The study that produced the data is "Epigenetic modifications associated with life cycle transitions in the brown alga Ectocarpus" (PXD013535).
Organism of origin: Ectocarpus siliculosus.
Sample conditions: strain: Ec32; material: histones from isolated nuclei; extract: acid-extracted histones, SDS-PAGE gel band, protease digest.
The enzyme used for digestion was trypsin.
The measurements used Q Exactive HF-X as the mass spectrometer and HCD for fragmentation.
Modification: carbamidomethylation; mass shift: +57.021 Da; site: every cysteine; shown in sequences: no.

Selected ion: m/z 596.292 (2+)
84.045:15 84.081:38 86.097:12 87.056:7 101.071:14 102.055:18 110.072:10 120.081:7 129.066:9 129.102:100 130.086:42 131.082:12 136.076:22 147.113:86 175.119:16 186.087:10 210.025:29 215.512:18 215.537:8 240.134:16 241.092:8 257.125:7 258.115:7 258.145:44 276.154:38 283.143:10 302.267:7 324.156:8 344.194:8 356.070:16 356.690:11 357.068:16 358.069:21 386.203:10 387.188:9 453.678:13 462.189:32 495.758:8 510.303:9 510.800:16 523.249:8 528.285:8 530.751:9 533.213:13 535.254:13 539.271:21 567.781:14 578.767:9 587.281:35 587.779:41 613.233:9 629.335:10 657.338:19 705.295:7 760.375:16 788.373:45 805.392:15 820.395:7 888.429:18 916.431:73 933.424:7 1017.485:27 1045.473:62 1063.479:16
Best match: GGSGLREMQEK 99%
PTMs: none; Elemental formula: C47H82N16O18S; Theoretical neutral mass: 1190.5714 Da; Explained intensity: 67%; Cleavages seen: 9 of 10; Protein match: K Homology domain-containing protein (Esi_0037_0044, D8LLL1); Location: 115-125; Species: Ectocarpus siliculosus; Measured neutral mass: 1190.569 Da; Order not shown by the fragments: G4-L5
Assignments: 147.11 (y1), 276.15 (y2), 535.25 (y4), 820.40 (y6), 495.76 (y8(2+)), 539.27 (y9(2+)), 567.78 (y10(2+)), 528.29 (b6), 657.34 (b7), 788.37 (b8), 916.43 (b9), 1045.47 (b10), 523.25 (b10(2+)), 129.10 (y1-H2O), 130.09 (y1-NH3), 258.15 (y2-H2O), 386.20 (y3-H2O), 387.19 (y3-NH3), 530.75 (y9-NH3(2+)), 241.09 (b4-H2O), 87.06 (a2), 629.34 (a7), 760.38 (a8), 1017.49 (a10), 587.28 (precursor-H2O(2+)), 587.78 (precursor-NH3(2+)), 84.05 (imm E-H2O), 84.08 (imm K-NH3), 86.10 (imm L/I), 101.07 (imm Q), 102.06 (imm E)